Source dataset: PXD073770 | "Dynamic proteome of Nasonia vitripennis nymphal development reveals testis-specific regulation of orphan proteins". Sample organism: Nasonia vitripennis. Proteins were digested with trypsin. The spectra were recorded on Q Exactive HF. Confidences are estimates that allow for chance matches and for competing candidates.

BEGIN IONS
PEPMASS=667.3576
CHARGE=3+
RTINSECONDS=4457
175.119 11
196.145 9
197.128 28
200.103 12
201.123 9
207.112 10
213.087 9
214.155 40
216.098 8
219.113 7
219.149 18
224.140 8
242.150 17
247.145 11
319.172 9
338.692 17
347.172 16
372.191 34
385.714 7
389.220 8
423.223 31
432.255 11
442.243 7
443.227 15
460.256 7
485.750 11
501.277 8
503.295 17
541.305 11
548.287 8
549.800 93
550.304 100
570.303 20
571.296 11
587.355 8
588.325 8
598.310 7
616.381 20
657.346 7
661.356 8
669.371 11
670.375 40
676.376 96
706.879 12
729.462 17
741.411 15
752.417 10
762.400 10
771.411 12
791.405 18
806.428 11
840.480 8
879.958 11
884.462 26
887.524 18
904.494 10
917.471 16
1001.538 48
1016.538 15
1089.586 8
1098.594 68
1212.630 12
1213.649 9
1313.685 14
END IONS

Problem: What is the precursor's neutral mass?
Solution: Multiplying (m/z − 1.00728) by 3 gives a neutral mass of 1999.051 Da.

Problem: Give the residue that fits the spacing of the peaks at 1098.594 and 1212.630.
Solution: The observed gap, 114.036, agrees with the residue mass of asparagine (N), 114.043.

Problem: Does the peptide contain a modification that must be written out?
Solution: The answer is no.

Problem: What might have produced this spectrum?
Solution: QLFAQVTNPPIDPFREK (0.99)

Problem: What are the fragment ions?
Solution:
mz,ion
200.103,internal AQ
201.123,internal VT
213.087,internal DP
214.155,a2
216.098,internal TN
219.113,internal FA
224.140,b2-H2O
242.150,b2
338.692,y5²⁺
347.172,internal FAQ
372.191,b3-NH3
389.220,b3
423.223,internal PPID
432.255,y3
442.243,b4-H2O
443.227,b4-NH3
460.256,b4
501.277,y8²⁺
549.800,y9²⁺
550.304,y9²⁺+i
570.303,b5-H2O
598.310,y10-NH3²⁺
657.346,y11²⁺
661.356,precursor-H2O³⁺
669.371,b6-H2O
676.376,y5
706.879,y12²⁺
762.400,y13-NH3²⁺
771.411,b7-NH3
791.405,y6
806.428,y14²⁺
879.958,y15²⁺
884.462,b8-H2O
904.494,y7
1001.538,y8
1098.594,y9
1212.630,y10
1313.685,y11

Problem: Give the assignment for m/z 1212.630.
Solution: At m/z 1212.630: y10, corresponding to the last 10 residues (NPPIDPFREK), charge 1+.

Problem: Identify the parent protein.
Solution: glutamate synthase (NADH) (A0A7M7QRP9), residues 547 to 563; the same sequence is also encoded elsewhere (other genes: 2).

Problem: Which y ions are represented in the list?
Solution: y3, y5, y6, y7, y8, y9, y10, y11, y12, y14 and y15.